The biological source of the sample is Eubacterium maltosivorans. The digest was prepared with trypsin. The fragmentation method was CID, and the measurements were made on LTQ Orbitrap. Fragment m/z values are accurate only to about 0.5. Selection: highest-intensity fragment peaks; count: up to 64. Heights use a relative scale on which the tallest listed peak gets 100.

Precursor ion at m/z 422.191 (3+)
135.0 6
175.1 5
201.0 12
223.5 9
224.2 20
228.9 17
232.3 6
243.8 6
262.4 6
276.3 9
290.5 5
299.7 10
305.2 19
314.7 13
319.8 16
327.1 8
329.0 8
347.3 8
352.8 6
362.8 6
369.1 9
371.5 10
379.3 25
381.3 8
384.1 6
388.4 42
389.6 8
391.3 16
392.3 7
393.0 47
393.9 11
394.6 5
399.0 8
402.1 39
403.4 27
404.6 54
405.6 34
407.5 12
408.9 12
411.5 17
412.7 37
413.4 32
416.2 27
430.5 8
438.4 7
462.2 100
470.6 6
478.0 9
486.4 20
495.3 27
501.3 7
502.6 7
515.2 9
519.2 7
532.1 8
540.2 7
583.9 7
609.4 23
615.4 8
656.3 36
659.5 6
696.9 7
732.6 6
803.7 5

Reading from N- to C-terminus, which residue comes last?
It is lysine (K).

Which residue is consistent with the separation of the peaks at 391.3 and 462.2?
Spacing 70.9 -> alanine (A), residue mass 71.0.

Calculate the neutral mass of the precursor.
Using (m/z − 1.00728) × 3, the mass is 1263.551 Da.

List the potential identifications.
ANHFDAFADEK
Assignment confidence: very high, 99%

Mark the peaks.
462.2	y4
402.1	b7++
656.3	b6
495.3	b9++
609.4	y5
486.4	b9-H2O++
305.2	y5++ or b3-H2O
391.3	y3
319.8	b6-H2O++
276.3	y2
329.0	b6++
540.2	y9++

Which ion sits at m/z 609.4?
m/z 609.4 represents y5, namely the last 5 residues (FADEK), charge 1+.

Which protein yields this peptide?
Phosphoglucomutase (CPZ25_010905, A0A4P9C8Q9), residues 474 to 484.